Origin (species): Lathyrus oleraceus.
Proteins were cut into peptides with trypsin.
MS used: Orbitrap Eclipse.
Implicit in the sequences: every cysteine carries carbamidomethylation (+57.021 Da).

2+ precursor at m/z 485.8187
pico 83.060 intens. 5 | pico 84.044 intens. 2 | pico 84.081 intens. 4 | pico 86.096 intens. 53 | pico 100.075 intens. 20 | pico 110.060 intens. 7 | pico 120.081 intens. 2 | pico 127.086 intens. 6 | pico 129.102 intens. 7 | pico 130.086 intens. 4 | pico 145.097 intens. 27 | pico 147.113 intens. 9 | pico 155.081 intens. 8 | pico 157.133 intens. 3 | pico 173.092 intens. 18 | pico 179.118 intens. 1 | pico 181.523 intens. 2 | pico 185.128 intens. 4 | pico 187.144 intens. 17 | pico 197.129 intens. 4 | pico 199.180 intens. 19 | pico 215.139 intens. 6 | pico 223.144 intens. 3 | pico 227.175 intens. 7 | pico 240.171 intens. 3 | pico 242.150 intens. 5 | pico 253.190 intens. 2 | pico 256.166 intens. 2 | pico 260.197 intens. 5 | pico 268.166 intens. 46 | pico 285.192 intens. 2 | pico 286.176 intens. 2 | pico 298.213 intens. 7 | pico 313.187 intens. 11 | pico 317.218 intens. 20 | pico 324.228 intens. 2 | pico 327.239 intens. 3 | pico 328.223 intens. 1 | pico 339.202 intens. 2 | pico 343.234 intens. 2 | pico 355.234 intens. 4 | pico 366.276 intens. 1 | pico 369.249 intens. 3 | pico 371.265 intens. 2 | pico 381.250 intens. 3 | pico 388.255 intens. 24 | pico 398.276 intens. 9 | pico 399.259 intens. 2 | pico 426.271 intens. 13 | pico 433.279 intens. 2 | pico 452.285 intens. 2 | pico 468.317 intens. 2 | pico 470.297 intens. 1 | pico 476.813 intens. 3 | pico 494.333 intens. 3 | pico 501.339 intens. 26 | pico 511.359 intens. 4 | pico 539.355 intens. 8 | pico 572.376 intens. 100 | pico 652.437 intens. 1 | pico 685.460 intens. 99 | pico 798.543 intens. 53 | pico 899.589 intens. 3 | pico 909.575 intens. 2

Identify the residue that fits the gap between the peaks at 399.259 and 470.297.
The observed gap, 71.038, agrees with the residue mass of alanine (A), 71.037.

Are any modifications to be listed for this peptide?
No, nothing to report.

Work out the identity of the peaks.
{"y6": 572.376, "y7": 685.460, "y8": 798.543, "Imm-L/I": 86.096, "b3-H2O": 268.166, "a2": 145.097, "y5": 501.339, "y4": 388.255, "y3": 317.218, "int. LL-CO": 199.180, "b2": 173.092, "int. TL-CO": 187.144, "int. ALAG": 313.187, "y1": 147.113, "b2-H2O": 155.081, "int. LL": 227.175, "int. LLA": 298.213, "y1-H2O": 129.102, "int. TL": 215.139, "y2": 260.197, "int. LAG": 242.150, "y1-NH3": 130.086, "int. LA": 185.128, "int. TL-H2O": 197.129, "int. LAGL": 355.234, "Imm-K-NH3": 84.081, "b4-H2O": 381.250, "p-H2O++": 476.813, "y9": 899.589, "int. LA-CO": 157.133, "int. LALA": 369.249, "b4": 399.259, "b3": 286.176, "b5-H2O": 452.285, "a4": 371.265, "int. ALA": 256.166, "y7++": 343.234, "int. TLL": 328.223, "b5": 470.297}

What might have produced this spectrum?
ATLLALAGLK (confident)

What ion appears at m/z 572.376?
The ion at m/z 572.376 is y6, corresponding to the last 6 residues (ALAGLK), charge 1+.

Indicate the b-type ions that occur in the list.
b2, b3, b4 and b5.

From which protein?
Porphobilinogen deaminase, chloroplastic (HEMC, Q43082, Pisum sativum), residues 227 to 236 (not unique: other genes encoding it, 1).